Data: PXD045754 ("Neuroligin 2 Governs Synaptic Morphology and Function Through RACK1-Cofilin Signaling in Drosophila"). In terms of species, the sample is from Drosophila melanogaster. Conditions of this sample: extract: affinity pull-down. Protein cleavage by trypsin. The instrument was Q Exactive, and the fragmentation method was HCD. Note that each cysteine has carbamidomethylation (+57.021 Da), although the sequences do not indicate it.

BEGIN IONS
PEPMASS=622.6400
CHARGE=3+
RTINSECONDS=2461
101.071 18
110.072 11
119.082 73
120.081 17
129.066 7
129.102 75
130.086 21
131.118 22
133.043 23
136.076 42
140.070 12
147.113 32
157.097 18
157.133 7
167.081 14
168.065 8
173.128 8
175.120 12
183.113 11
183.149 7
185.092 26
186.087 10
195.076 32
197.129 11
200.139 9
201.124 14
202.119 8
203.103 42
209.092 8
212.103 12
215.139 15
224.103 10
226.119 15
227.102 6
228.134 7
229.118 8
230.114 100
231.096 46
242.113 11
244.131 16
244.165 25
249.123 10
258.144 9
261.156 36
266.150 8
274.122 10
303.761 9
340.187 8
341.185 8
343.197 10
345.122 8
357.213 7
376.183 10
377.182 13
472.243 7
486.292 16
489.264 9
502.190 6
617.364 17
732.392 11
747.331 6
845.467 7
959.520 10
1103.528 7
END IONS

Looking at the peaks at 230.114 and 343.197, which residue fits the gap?
The spacing comes out at 113.083. That corresponds to leucine or isoleucine (L/I), residue mass 113.084.

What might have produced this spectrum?
TQICPSGYNLDKLDNK (0.99)

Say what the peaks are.
* 147.113 = y1
* 261.156 = y2
* 376.183 = y3
* 489.264 = y4
* 617.364 = y5
* 732.392 = y6
* 845.467 = y7
* 959.520 = y8
* 230.114 = b2
* 343.197 = b3
* 129.102 = y1-H2O
* 130.086 = y1-NH3
* 244.131 = y2-NH3
* 472.243 = y4-NH3
* 212.103 = b2-H2O
* 202.119 = a2
* 224.103 = PSG-H2O internal
* 242.113 = PSG internal
* 345.122 = CPS internal
* 357.213 = LDK internal
* 101.071 = immonium Q
* 133.043 = immonium C(cam)
* 136.076 = immonium Y

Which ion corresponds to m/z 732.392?
It is y6 at m/z 732.392: the last 6 residues (DKLDNK), charge 1+.

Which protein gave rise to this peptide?
RE68558p (CT7856, Q9V4B8), residues 233 to 248.